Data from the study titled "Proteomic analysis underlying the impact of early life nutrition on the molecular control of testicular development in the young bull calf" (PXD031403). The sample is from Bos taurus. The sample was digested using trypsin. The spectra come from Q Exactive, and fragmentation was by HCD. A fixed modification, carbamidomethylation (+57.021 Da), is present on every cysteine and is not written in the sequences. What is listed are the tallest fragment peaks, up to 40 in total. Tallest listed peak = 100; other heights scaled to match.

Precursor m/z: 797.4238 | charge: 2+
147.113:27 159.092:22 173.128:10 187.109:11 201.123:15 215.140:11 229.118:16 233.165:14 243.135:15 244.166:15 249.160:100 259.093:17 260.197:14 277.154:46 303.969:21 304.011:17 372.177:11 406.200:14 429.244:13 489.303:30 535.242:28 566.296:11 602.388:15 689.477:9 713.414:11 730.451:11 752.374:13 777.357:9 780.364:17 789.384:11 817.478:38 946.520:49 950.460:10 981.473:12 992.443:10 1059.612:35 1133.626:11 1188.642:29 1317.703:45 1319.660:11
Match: YIEELESQITQLK
Probability: 99%
Runners-up: nothing close
Elemental formula: C71H116N16O25
Calculated monoisotopic mass: 1592.8298 Da
Mass error: +2.1 ppm
Matched intensity: 68%
Cleavages seen: 10 of 12
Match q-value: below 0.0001
Neutral mass: 1592.833 Da
Marked peaks:
147.113 27 y1
159.092 22 unassigned
173.128 10 unassigned
187.109 11 unassigned
201.123 15 unassigned
215.140 11 int(IT)
229.118 16 unassigned
233.165 14 unassigned
243.135 15 int(IE)
244.166 15 unassigned
249.160 100 a2
259.093 17 int(EE)
260.197 14 y2
277.154 46 b2
303.969 21 unassigned
304.011 17 unassigned
372.177 11 int(IEE)
406.200 14 b3
429.244 13 unassigned
489.303 30 y4
535.242 28 b4
566.296 11 unassigned
602.388 15 y5
689.477 9 unassigned
713.414 11 y6-NH3
730.451 11 y6
752.374 13 unassigned
777.357 9 b6
780.364 17 unassigned
789.384 11 unassigned
817.478 38 y7
946.520 49 y8
950.460 10 unassigned
981.473 12 unassigned
992.443 10 b8
1059.612 35 y9
1133.626 11 unassigned
1188.642 29 y10
1317.703 45 y11
1319.660 11 unassigned